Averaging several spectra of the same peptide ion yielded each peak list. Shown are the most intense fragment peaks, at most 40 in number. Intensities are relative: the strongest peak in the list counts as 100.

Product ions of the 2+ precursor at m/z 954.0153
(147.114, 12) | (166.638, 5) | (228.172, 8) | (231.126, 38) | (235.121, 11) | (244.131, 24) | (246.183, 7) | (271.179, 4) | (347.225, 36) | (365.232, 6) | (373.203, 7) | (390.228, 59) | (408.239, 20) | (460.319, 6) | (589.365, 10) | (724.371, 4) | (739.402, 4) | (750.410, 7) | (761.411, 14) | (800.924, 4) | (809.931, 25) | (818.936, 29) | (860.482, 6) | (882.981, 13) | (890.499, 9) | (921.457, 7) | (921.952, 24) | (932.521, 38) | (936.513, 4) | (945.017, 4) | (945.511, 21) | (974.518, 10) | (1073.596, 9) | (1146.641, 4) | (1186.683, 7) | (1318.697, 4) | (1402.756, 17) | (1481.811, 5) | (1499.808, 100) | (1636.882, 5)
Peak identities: [(1499.808, "y14"), (390.228, "b3-18"), (818.936, "y15(2+)"), (809.931, "y15-18(2+)"), (945.511, "precursor-17(2+)"), (408.239, "b3"), (1402.756, "y13"), (761.411, "y7"), (882.981, "y16(2+)"), (147.114, "y1"), (235.121, "HP internal"), (974.518, "y9"), (589.365, "y5"), (1073.596, "y10"), (228.172, "y2-18"), (246.183, "y2"), (750.410, "y14(2+)"), (1186.683, "y11"), (460.319, "y4"), (860.482, "y8"), (1481.811, "y14-18"), (1636.882, "y15"), (1146.641, "b10"), (945.017, "precursor-18(2+)"), (1318.697, "b12"), (724.371, "b13(2+)"), (271.179, "b2")]
Peptide call: (+43.01)-VKHPSEIVNVGDEITVK
How sure: 0.90
Next best: VK(+43.01)HPSEIVNVGDEITVK (prob. 0.05)
Localization is not certain.
Mods: carbamylation on the N-terminus
Formula: C83H139N23O28
Monoisotopic mass: 1906.0160 Da
Source protein: Small ribosomal subunit protein bS1 (rpsA, P0AG67)
Protein positions: 228-244
Protein's organism: Escherichia coli
Order not fixed by the main ion series: S5-E6, G11-D12, I14-T15

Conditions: The sample was taken from Escherichia coli. Fragmented by HCD.